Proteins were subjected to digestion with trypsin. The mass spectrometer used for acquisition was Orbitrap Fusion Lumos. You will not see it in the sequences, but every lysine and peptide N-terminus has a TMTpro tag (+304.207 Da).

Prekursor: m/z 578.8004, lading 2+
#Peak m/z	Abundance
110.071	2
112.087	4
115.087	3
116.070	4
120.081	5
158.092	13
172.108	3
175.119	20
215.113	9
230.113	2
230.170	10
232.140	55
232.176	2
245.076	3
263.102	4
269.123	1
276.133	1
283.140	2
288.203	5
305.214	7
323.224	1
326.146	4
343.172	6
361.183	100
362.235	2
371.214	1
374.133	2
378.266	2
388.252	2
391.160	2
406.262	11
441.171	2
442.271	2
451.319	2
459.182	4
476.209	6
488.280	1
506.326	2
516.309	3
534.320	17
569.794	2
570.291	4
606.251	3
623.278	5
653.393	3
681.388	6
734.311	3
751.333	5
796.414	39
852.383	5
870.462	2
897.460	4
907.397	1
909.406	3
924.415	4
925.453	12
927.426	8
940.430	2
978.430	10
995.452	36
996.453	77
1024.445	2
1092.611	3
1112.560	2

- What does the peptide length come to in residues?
  A total of 7 residues.

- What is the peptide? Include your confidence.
  TQFDEGR, confident, 99%

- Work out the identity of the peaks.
  361.183 [y3]; 232.140 [y2]; 796.414 [b4]; 175.119 [y1]; 534.320 [b2]; 158.092 [y1-NH3]; 925.453 [b5]; 406.262 [b1]; 215.113 [y2-NH3]; 305.214 [cleaved tag]; 476.209 [y4]; 681.388 [b3]; 343.172 [y3-H2O]; 623.278 [y5]; 751.333 [y6]; 120.081 [imm(F)]; 897.460 [a5]; 112.087 [imm(R-NH3)]; 459.182 [y4-NH3]; 263.102 [int. FD]; 653.393 [a3]; 606.251 [y5-NH3]; 245.076 [int. DE]; 734.311 [y6-NH3]; 516.309 [b2-H2O]; 378.266 [a1]; 391.160 [int. QFD]; 569.794 [precursor-H2O++]; 506.326 [a2]; 276.133 [int. QF]